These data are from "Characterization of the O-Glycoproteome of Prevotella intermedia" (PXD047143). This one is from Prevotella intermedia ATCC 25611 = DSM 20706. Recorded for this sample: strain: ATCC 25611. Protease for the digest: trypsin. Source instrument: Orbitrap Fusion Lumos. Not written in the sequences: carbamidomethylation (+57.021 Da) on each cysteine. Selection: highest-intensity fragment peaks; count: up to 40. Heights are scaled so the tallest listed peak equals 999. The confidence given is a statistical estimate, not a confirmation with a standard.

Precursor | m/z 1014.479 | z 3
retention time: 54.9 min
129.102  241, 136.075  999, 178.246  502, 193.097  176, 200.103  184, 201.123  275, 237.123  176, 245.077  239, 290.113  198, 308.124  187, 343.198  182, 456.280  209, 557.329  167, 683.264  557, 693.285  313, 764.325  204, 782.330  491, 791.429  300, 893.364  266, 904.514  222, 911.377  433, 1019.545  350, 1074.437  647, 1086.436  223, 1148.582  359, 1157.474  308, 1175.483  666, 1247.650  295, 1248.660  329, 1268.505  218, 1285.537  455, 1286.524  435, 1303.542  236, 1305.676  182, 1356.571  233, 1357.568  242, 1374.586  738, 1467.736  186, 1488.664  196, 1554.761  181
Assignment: VDKLTYALDEVGYSIAQTYEVN[Ammonia-loss]HTEEA, more likely than not
Fragment matches:
683.264  y6
782.330  y7
911.377  y8
1074.437  y9
1175.483  y10
1303.542  y11
1374.586  y12
343.198  b3
456.280  b4
557.329  b5
791.429  b7
904.514  b8
1019.545  b9
1148.582  b10
1247.650  b11
1467.736  b13
1554.761  b14
764.325  y7-H2O
893.364  y8-H2O
1157.474  y10-H2O
1285.537  y11-H2O
1286.524  y11-NH3
1356.571  y12-H2O
200.103  int AQ
201.123  int SI
245.077  int DE
290.113  int GYS-H2O
308.124  int GYS
136.075  Y immonium
1248.660  b11+i
1357.568  y12-H2O+i